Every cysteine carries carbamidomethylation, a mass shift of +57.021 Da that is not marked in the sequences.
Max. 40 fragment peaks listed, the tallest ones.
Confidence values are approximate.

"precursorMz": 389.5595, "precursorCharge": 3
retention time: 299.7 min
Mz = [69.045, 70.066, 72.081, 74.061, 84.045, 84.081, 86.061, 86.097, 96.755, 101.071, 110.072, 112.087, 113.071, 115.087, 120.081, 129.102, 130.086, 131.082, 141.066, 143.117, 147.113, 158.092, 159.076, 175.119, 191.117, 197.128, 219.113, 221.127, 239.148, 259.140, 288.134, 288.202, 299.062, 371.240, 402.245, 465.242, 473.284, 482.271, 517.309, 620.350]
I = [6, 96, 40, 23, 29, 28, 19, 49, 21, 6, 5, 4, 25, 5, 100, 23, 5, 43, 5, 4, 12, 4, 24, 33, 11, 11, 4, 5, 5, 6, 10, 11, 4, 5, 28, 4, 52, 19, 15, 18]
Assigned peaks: 70.07 -> immonium P; 74.06 -> immonium T; 84.05 -> immonium Q-17; 84.08 -> immonium K-17; 86.10 -> immonium L/I; 101.07 -> immonium Q; 112.09 -> immonium R-17; 120.08 -> b2-18(2+); 158.09 -> y1-17; 175.12 -> y1; 239.15 -> b2-18; 259.14 -> y2-17; 371.24 -> y3-18; 465.24 -> b4-17; 482.27 -> b4; 517.31 -> y4
Suggested sequence: KQPQPAQITR - 90%
Modified residues: none
Precursor mass error: -0.1 ppm
Intensity explained: 52%
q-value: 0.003
Protein: Peptidase M16 N-terminal domain-containing protein (TRIADDRAFT_53663, B3RPU3)
Precursor neutral mass: 1165.657 Da

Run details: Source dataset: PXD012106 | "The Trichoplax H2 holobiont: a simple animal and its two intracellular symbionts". The sample analysed here came from Trichoplax sp. H2. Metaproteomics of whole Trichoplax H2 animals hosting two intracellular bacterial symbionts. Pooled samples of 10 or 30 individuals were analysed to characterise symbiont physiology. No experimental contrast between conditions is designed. Sample details: material: whole animals. Proteolysis was carried out with trypsin. Spectra from Q Exactive, fragmentation method HCD.